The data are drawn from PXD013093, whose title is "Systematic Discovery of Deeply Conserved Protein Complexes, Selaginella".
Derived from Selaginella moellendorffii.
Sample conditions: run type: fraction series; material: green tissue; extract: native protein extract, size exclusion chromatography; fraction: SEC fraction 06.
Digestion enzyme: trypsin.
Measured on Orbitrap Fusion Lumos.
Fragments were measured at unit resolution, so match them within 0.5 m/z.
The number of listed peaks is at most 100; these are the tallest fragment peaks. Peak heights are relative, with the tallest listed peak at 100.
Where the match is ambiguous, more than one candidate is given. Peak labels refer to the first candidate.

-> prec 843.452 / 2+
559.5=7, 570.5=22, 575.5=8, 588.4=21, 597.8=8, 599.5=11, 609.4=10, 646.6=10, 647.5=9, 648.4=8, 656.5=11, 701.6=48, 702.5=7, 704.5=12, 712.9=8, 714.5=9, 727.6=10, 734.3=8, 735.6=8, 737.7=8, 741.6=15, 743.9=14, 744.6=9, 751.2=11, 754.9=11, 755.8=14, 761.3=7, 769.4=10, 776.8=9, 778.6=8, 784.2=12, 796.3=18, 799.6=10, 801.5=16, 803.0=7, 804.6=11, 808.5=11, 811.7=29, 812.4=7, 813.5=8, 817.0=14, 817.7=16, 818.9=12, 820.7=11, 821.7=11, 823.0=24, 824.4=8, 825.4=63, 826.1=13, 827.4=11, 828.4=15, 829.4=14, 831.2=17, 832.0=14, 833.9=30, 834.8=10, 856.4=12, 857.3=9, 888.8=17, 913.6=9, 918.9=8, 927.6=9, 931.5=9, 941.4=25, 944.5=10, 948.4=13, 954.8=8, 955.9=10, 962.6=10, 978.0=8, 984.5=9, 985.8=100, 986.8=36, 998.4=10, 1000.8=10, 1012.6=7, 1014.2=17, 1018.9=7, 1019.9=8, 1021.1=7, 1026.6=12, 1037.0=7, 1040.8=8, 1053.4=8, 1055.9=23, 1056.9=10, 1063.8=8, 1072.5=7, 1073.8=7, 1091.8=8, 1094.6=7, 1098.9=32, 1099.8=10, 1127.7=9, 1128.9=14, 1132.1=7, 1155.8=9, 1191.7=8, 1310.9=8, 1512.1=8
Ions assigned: {"559.5": "y(5)", "646.6": "y(6)", "888.8": "y(8)", "985.8": "y(9)", "1098.9": "y(10)", "588.4": "b(5)", "701.6": "b(6)", "927.6": "b(8)", "1040.8": "b(9)", "1127.7": "b(10)", "1512.1": "b(14)", "570.5": "b(5)-H2O", "702.5": "b(6) M+1", "986.8": "y(9) M+1", "1099.8": "y(10) M+1"}
Assignment: (ac)-TDESLLPEISSLAIR
Match probability: 0.99
Mods: acetylation on the N-terminus
Matched intensity: 26%
Backbone bonds with an ion: 7 of 14
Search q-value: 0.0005
Observed mass: 1684.889 Da
Order taken from the database: T1-L5, S11-I14